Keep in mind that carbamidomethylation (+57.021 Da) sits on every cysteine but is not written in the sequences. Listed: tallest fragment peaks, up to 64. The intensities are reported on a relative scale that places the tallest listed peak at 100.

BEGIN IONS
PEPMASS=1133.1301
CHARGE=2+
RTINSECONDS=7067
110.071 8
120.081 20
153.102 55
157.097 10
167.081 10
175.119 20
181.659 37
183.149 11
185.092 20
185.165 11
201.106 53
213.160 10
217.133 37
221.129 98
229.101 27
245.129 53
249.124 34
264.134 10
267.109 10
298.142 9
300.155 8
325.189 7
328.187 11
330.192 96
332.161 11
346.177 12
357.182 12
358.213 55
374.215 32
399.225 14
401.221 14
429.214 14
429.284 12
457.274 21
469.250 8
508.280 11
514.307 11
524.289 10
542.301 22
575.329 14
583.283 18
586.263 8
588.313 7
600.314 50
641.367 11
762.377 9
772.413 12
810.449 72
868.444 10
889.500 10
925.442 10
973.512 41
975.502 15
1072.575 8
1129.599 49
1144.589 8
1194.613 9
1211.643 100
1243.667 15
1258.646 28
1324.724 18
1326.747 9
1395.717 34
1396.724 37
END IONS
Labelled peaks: 175.12: y1, 575.33: y4, 1211.64: y10, 1324.72: y11, 213.16: b2, 328.19: b3, 399.23: b4, 1194.61: y10-NH3, 185.17: a2
Possible identities:
1) VIDAVATSLALPPEALELTWR (0.90)
Modifications: none
Molecular formula: C104H169N25O31
Mass error: +1.8 ppm
Bond coverage: 7 of 20
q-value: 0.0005
Protein's organism: Mycobacterium tuberculosis
Neutral mass: 2264.246 Da
Likely co-fragmented peptide: TFPMPSPFLVMATQNPIEHEGVYPLPEAQR [z=3] - 249.12: b2, 346.18: b3, 374.22: y3, 600.31: y5, 810.45: y7, 973.51: y8, 1072.58: y9, 1129.60: y10, 1258.65: y11

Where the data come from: Biological source: Mycobacterium tuberculosis H37Rv. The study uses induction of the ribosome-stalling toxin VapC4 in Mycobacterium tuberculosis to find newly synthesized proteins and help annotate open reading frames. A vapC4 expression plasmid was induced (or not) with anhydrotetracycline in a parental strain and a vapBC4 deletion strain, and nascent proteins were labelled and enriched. The proteins were cleaved with trypsin. The spectra were recorded on Orbitrap Eclipse.